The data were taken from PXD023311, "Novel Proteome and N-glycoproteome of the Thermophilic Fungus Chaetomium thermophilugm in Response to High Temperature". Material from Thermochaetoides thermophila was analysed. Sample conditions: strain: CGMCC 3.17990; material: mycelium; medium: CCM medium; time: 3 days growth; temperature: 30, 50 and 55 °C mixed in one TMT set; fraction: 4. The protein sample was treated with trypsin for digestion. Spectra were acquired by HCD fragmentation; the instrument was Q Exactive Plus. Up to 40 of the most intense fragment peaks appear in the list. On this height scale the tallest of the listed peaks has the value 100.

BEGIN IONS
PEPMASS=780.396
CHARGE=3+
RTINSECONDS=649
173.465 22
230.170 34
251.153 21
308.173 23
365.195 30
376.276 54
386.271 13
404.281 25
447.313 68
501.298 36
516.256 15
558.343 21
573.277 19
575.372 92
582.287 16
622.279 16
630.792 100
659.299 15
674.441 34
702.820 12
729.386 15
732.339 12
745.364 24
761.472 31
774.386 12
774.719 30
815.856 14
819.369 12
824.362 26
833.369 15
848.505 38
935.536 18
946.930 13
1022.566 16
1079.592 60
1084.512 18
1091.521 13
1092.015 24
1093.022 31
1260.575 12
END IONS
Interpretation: (tmt)-RN(deam)NNTSNNN(deam)GSSSSVQAK(tmt)
Conf.: 85%
Also possible: (tmt)-RNN(deam)NTSNNN(deam)GSSSSVQAK(tmt) (confidence 10%)
The fragments leave the site open.
Modifications: a TMT 6/10/11-plex tag on the N-terminus, deamidation on N2, deamidation on N9 and a TMT 6/10/11-plex tag on K18
Chemical formula: C86[13C]8H157N29[15N]2O38
Protein: Protein-lysine N-methyltransferase EFM4 (EFM4, G0S6J0)
Protein positions: 943-960
Precursor neutral mass: 2338.166 Da
Order not shown by the fragments: T5-N7
Peak identities for the first candidate:
230.17 → intact tag
251.15 → b2²⁺
308.17 → b3²⁺
365.20 → b4²⁺
376.28 → y1
386.27 → b1
447.31 → y2
501.30 → b2
516.26 → b7²⁺
558.34 → y3-NH3
573.28 → b8²⁺
575.37 → y3
622.28 → b9-NH3²⁺
630.79 → b9²⁺
659.30 → b10²⁺
674.44 → y4
702.82 → b11²⁺
729.39 → b4
761.47 → y5
774.39 → prec-H2O³⁺
774.72 → prec-NH3³⁺
824.36 → b14-H2O²⁺
833.37 → b14²⁺
848.51 → y6
935.54 → y7
946.93 → b16²⁺
1022.57 → y8
1079.59 → y9
1260.58 → b9